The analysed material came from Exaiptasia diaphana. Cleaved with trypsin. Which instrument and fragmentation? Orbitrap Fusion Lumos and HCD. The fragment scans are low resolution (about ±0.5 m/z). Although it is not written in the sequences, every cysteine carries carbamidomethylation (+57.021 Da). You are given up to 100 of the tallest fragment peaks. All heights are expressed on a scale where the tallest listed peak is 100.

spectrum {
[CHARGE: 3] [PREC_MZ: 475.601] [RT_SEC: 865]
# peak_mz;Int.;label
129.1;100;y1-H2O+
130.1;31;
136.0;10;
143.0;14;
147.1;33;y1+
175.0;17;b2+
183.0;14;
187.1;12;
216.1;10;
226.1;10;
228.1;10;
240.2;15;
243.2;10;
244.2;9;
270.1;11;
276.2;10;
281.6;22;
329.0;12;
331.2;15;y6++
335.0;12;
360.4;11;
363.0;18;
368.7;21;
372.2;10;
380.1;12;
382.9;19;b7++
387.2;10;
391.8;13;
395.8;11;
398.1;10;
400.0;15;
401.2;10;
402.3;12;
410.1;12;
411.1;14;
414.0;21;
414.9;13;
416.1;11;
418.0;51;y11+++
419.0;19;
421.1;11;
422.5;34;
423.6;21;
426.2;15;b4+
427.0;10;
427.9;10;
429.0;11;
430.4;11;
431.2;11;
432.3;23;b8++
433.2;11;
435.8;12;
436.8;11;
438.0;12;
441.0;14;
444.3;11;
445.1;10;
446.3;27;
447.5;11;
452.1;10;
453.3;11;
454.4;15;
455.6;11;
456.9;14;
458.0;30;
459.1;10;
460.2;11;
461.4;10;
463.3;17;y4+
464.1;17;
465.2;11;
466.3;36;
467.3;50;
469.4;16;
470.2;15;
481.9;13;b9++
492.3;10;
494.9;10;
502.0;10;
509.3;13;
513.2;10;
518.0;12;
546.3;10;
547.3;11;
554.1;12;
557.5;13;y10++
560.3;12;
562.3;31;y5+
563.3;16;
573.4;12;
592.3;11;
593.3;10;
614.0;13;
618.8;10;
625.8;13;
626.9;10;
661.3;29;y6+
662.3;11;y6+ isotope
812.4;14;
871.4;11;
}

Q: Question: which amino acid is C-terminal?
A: The residue is lysine (K).

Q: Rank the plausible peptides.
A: SSHNKPLVVQSTK (very high)

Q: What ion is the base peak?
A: The peak at m/z 129.1 comes from y1-H2O+, that is, the last residue (K), charge 1+ after loss of water.

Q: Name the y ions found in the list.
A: y1, y4, y5, y6, y10 and y11.